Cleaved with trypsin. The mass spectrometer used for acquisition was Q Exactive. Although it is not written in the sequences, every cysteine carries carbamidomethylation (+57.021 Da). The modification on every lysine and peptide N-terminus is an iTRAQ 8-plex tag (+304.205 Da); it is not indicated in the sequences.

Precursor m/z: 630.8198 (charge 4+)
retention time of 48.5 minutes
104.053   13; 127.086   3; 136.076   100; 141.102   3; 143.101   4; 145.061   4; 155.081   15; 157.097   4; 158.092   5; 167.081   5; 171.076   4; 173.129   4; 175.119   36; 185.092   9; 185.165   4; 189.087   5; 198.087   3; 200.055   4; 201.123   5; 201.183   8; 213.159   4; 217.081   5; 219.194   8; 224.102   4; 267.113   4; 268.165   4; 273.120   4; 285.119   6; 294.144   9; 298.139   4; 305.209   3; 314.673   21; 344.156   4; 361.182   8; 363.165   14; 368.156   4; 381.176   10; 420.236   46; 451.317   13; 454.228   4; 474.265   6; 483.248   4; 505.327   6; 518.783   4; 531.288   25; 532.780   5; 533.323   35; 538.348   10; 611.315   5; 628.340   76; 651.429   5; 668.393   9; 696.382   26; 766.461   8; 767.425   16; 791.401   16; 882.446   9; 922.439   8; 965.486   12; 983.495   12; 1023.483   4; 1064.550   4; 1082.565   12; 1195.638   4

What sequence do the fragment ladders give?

The precursor m/z of 630.8198 at charge 4+ translates to a neutral mass of 2519.250 Da.

y series, read from the C-terminus, beginning at water plus a proton (19.018):
y1 175.119: +156.101 = R
y? 361.182: +186.063 = a gap that fits W, or A + D, or E + G (order open)
y? 474.265: +113.083 = L/I
y? 531.288: +57.023 = G
y? 628.340: +97.052 = P
y? 791.401: +163.061 = Y
y? 922.439: +131.038 = M
y? 1023.483: +101.044 = T
From: last y ion; to: whole peptide (MH+); difference: 1496.77 = an open gap

b ladder, starting at 1.007 for a proton, read from the N-terminus:
b1 420.236: +419.229 = D with the terminal +304.21
b2 533.323: +113.087 = L/I
b3 696.382: +163.059 = Y
b4 767.425: +71.043 = A
b5 882.446: +115.021 = a mass that would fit D
b6 983.495: +101.049 = T
b7 1082.565: +99.070 = V
b8 1195.638: +113.073 = L/I

Given the precursor mass, the b ion at 1195.638 and the y ion at 1023.483 break bonds that are 302.14 apart: an open gap

So far the sequence reads DLYA(115.021 Da)TVL(302.14 Da)TMYPGL(186.063 Da)R, with masses in place of the unread parts. Each L may be isoleucine.

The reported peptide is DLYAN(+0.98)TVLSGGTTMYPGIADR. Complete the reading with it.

The gap of 115.021 is N(+0.98), calculated 115.027.
The gap of 302.14 is SGGT, calculated 302.123.
The gap of 186.063 is AD, calculated 186.064.
Its calculated mass is 2519.252 Da, and the precursor gives 2519.250.

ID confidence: confident, 99%
Labelled peaks:
136.076	imm(Y)
628.340	y6
420.236	b1
175.119	y1
533.323	b2
696.382	b3
531.288	y5
314.673	y6++
791.401	y7
767.425	b4
155.081	internal PG
104.053	imm(M)
983.495	b6
965.486	b6-H2O
1082.565	b7
668.393	a3
882.446	b5
361.182	y3
922.439	y8
505.327	a2
474.265	y4
189.087	internal N(+0.98)T-CO
201.123	internal TV
611.315	y6-NH3
158.092	y1-NH3
217.081	internal N(+0.98)T
273.120	y2-NH3
268.165	internal PGI
1064.550	b7-H2O
185.165	internal VL-CO
344.156	y3-NH3
145.061	internal SG
454.228	internal PGIAD
173.129	internal TV-CO
213.159	internal VL
1195.638	b8
1023.483	y9
127.086	internal PG-CO
305.209	tag ion